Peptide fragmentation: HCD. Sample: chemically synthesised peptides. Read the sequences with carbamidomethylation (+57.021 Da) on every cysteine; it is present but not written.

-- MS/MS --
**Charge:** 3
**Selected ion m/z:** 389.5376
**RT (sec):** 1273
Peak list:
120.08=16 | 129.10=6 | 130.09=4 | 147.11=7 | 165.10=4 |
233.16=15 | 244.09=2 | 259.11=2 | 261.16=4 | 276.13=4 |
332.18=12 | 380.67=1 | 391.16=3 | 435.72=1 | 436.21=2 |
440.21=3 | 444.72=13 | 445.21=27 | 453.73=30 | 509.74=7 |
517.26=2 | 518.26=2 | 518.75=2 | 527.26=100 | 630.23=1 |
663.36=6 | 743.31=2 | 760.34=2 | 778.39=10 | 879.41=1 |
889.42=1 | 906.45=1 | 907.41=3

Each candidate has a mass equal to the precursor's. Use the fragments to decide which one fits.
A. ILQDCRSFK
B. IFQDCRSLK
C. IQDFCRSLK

(B)
How many b and y ions does each candidate match? 2 for A, 9 for B and 5 for C.

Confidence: high, 99%
Assignments:
immonium F: 120.08
y1-18: 129.10
y1-17: 130.09
y1: 147.11
a2: 233.16
int(QD): 244.09
b2: 261.16
int(FQ): 276.13
y5^2: 332.18
int(FQD): 391.16
y7-18^2: 444.72
y7-17^2: 445.21
y7^2: 453.73
int(CRSL): 517.26
y8-18^2: 518.26
y8-17^2: 518.75
y8^2: 527.26
y5: 663.36
y6: 778.39
a7: 879.41
y7-17: 889.42
y7: 906.45
b7: 907.41